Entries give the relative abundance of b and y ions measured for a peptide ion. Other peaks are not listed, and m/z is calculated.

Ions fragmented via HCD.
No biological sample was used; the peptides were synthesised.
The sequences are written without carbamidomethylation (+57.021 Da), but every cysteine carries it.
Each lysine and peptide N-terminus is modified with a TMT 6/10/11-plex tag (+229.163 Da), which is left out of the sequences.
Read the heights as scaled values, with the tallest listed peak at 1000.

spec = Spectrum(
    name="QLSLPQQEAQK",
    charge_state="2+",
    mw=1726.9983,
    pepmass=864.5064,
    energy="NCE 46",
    ms2=[(358.2288, 1000, "b1"), (376.2757, 230, "y1"), (471.3128, 430, "b2"), (504.3343, 90, "y2"), (558.3448, 490, "b3"), (575.3714, 110, "y3"), (671.4290, 80, "b4"), (704.4140, 40, "y4"), (832.4726, 20, "y5"), (1057.5840, 20, "y7")]
)

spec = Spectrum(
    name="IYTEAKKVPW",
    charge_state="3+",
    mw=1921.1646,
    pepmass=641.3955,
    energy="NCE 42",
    ms2=[(205.0972, 220, "y1"), (302.1499, 1000, "y2"), (343.2543, 910, "b1"), (401.2183, 60, "y3"), (506.3176, 450, "b2"), (558.3707, 90, "y5 2+"), (582.8551, 310, "b6 2+"), (593.8893, 190, "y6 2+"), (607.3653, 280, "b3"), (658.4105, 80, "y7 2+"), (708.9344, 110, "y8 2+"), (736.4079, 550, "b4"), (758.4763, 200, "y4"), (761.4840, 140, "b7 2+"), (790.4661, 400, "y9 2+"), (807.4450, 340, "b5"), (859.5446, 40, "b9 2+"), (1115.7341, 50, "y5"), (1164.7029, 90, "b6")]
)

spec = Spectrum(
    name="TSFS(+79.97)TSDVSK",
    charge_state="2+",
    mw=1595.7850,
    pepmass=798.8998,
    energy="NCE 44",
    ms2=[(331.2179, 990, "b1"), (376.2757, 1000, "y1"), (418.2499, 500, "b2"), (463.3078, 510, "y2"), (562.3762, 410, "y3"), (565.3184, 140, "b3"), (677.4031, 70, "y4"), (764.4351, 90, "y5"), (865.4828, 80, "y6")]
)

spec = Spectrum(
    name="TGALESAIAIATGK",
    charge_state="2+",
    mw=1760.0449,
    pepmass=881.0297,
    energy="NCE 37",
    ms2=[(331.2179, 350, "b1"), (376.2757, 330, "y1"), (388.2393, 260, "b2"), (433.2972, 610, "y2"), (459.2765, 740, "b3"), (534.3448, 740, "y3"), (572.3605, 540, "b4"), (605.3820, 1000, "y4"), (701.4031, 640, "b5"), (718.4661, 480, "y5"), (788.4351, 440, "b6"), (789.5032, 690, "y6"), (859.4723, 820, "b7"), (902.5872, 290, "y7"), (972.5563, 570, "b8"), (1043.5934, 620, "b9"), (1060.6564, 260, "y9"), (1156.6775, 310, "b10"), (1189.6990, 170, "y10"), (1227.7146, 150, "b11"), (1302.7831, 70, "y11"), (1328.7623, 50, "b12"), (1373.8202, 30, "y12"), (1385.7838, 20, "b13"), (1430.8416, 70, "y13")]
)